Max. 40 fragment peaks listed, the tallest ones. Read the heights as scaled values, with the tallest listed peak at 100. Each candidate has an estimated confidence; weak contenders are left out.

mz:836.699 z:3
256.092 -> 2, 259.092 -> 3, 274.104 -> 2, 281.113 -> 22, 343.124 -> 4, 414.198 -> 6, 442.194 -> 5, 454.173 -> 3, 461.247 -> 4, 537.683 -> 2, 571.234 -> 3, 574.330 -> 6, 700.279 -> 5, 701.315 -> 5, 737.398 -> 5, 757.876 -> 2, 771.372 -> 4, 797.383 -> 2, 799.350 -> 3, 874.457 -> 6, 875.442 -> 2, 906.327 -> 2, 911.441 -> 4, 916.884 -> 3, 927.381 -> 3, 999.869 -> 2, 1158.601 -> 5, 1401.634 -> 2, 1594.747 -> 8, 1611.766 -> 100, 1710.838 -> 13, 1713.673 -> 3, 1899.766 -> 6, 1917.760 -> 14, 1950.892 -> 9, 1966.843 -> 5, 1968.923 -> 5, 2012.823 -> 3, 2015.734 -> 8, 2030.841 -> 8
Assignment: SGES[Phospho]VEEVPLY[Phospho]GNLHYLQTGR
Estimated confidence: good
Next best: S[Phospho]GESVEEVPLY[Phospho]GNLHYLQTGR (speculative)
The site of the modification is ambiguous.
Chemical formula: C103H160N28O41P2
Calculated monoisotopic mass: 2507.0771 Da
Matched intensity: 65%
Bonds covered: 10 of 20
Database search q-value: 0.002
From protein: Signaling threshold-regulating transmembrane adapter 1 (SIT1, Q9Y3P8)
Protein positions: 80-100
Stretches of unproven order: S1-E3, S4-V5, P9-L10, G12-L14, Q18-R21
What each peak is (best match): 256.092 b3-H2O, 259.092 int(EE), 274.104 b3, 343.124 b4-H3PO4, 442.194 b5-H3PO4, 454.173 int(PLY[Phospho]), 461.247 y4, 571.234 b6-H3PO4, 574.330 y5, 700.279 b7-H3PO4, 701.315 y11++, 737.398 y6, 797.383 y13-H2O++, 799.350 b8-H3PO4, 874.457 y7, 911.441 y15-H2O++, 1158.601 y10, 1401.634 y11, 1594.747 y13-NH3, 1611.766 y13, 1710.838 y14, 1968.923 y16

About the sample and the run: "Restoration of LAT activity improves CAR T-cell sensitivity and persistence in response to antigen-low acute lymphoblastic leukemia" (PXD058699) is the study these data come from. Taxonomy: Homo sapiens. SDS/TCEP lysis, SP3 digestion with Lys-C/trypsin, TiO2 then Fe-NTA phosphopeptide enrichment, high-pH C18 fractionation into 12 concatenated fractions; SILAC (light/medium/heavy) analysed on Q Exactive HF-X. Digestion: trypsin. Acquired on Q Exactive HF-X. Fragment peaks have been charge-reduced to 1+ wherever their charge could be determined.